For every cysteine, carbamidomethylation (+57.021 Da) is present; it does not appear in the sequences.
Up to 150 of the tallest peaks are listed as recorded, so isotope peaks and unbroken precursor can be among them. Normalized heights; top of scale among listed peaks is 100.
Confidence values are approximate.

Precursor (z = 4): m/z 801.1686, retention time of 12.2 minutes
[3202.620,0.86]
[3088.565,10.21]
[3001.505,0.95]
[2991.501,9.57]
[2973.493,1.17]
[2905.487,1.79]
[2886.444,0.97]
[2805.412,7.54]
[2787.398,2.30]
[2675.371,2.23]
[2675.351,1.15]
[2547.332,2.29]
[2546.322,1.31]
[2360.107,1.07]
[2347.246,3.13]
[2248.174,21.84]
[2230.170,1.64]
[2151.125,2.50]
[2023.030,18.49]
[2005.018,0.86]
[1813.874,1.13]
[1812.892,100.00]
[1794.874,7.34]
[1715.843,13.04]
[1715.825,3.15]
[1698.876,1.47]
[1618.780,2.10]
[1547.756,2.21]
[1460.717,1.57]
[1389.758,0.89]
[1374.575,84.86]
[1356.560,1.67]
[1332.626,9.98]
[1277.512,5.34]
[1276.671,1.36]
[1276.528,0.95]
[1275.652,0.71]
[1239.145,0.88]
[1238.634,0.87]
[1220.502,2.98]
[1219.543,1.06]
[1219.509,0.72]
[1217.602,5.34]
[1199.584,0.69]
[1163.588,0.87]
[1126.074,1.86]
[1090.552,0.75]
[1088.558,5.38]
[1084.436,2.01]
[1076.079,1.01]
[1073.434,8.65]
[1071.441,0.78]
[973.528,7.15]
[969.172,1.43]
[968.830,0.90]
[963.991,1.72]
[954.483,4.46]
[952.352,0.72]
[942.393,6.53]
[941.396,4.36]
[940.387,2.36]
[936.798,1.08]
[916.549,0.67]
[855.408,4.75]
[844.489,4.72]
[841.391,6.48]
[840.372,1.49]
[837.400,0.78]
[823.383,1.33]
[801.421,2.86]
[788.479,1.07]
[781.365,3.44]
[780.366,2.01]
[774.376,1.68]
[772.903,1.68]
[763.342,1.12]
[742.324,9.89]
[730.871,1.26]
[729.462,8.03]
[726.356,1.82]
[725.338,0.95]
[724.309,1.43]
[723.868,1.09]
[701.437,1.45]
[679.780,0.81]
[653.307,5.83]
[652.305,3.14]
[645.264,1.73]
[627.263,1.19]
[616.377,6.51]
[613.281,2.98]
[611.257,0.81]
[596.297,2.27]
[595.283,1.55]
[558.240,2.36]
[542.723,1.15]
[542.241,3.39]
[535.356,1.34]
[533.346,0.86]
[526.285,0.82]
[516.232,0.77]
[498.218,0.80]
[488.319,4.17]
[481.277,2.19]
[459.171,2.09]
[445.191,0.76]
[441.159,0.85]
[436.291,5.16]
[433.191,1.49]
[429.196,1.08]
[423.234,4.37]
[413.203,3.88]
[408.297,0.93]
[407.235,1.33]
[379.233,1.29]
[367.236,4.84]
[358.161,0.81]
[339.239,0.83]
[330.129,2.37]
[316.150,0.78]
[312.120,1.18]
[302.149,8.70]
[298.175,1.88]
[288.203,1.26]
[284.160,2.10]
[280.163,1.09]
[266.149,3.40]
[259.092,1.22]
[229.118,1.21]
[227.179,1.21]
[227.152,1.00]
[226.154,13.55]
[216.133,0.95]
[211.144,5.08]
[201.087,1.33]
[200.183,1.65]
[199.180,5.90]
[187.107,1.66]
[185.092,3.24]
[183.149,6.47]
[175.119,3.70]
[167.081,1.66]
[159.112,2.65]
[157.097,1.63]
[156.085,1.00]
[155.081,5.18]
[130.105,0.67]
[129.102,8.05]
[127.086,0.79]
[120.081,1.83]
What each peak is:
  157.10 int. PS-28
  159.11 int. SV-28
  167.08 int. PS-18
  175.12 y1
  183.15 a2
  185.09 int. PS
  187.11 int. SV
  201.09 int. EA
  211.14 b2
  216.13 int. SK
  226.15 int. PK
  229.12 int. VE
  259.09 int. EE
  266.15 int. PPA
  280.16 b3-18
  284.16 int. PSV
  288.20 y2
  298.18 b3
  312.12 int. EEA-18
  316.15 int. SVE
  330.13 int. EEA
  339.24 int. KPL
  358.16 int. VEE
  379.23 b4-18
  413.20 int. PSVE
  429.20 int. VEEA
  436.29 int. PKPL
  445.19 int. SVEE
  459.17 int. EEAE
  481.28 int. PPASK
  488.32 y4
  526.29 b5
  533.35 int. PKPLP
  542.24 int. PSVEE
  613.28 int. PSVEEA
  616.38 y5
  729.46 y6
  730.87 y12^2
  774.38 y13^2
  837.40 b8-18
  844.49 y7
  855.41 b8
  954.48 b9
  968.83 y26^3
  969.17 y26^3 13C
  973.53 y8
  1088.56 y9
  1199.58 y10-18
  1217.60 y10
  1276.67 b12
  1332.63 y11
  1389.76 b13
  1460.72 y12
  1547.76 y13
  1618.78 y14
  1715.84 y15
  1794.87 y16-18
  1812.89 y16
  2005.02 y18-18
  2023.03 y18
  2151.13 y19
  2230.17 y20-18
  2248.17 y20
  2347.25 y21
  2547.33 y23
  2787.40 y25-18
  2805.41 y25
  2973.49 y27-18
  2991.50 y27
  3088.57 y28
Call: LPSVEEAEVPKPLPPASKDEDEDIQSILR - 99%
Mods: none
Calculated mass: 3200.6453 Da
Precursor error: +0.0 ppm
Explained intensity: 58%
Bond coverage: 26 of 28
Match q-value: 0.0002
Measured neutral mass: 3200.645 Da
Order taken from the database: A7-E8, S26-I27

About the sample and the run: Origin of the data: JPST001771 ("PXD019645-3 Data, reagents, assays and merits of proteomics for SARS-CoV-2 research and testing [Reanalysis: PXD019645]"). Sample details: material: cells. Digestion of the proteins employed trypsin. Which instrument? Orbitrap Fusion Lumos.